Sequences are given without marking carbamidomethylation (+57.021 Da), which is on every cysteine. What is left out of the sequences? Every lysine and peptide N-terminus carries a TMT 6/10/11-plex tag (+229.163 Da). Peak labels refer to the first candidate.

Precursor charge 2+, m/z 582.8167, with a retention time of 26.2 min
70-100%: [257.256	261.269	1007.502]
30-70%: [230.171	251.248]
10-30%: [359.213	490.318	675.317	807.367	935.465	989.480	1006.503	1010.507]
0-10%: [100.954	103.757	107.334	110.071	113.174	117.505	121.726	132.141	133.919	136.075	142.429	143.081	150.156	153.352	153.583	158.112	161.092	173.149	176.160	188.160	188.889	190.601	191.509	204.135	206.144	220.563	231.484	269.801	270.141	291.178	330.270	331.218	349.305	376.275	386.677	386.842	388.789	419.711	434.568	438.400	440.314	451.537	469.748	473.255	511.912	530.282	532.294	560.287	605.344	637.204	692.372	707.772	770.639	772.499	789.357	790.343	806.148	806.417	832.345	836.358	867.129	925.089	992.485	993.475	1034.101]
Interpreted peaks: 376.275 = y1 +K; 490.318 = y2 +N; 605.344 = y3 +D; 692.372 = y4 +S; 806.417 = y6 +GG; 359.213 = b1 +E; 473.255 = b3 +GG; 560.287 = b4 +S; 675.317 = b5 +D; 789.357 = b6 +N; 331.218 = a1; 532.294 = a4; 230.171 = whole tag
Rank 1: EGGSDNK (90%)
Modifications: only the fixed ones; Elemental formula: C42[13C]8H83N11[15N]2O18; Theoretical neutral mass: 1163.6188 Da; Error: +0.0 ppm; Cleavages seen: 5 of 6; Protein: Mediator of RNA polymerase II transcription subunit 1 (MGAL_10B004029, A0A8B6FKP5); Observed mass: 1163.619 Da

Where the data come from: Sample source (organism): Mytilus galloprovincialis. Conditions of this sample: run type: fraction series; material: gills; mixed conditions: control, solvent control (acetone) and TDCPP 10 µg/L at 7 and 28 days; extract: high pH reversed-phase peptide fraction; fraction: fraction 1. Enzyme used for proteolysis: trypsin. Source instrument: LTQ Orbitrap Elite.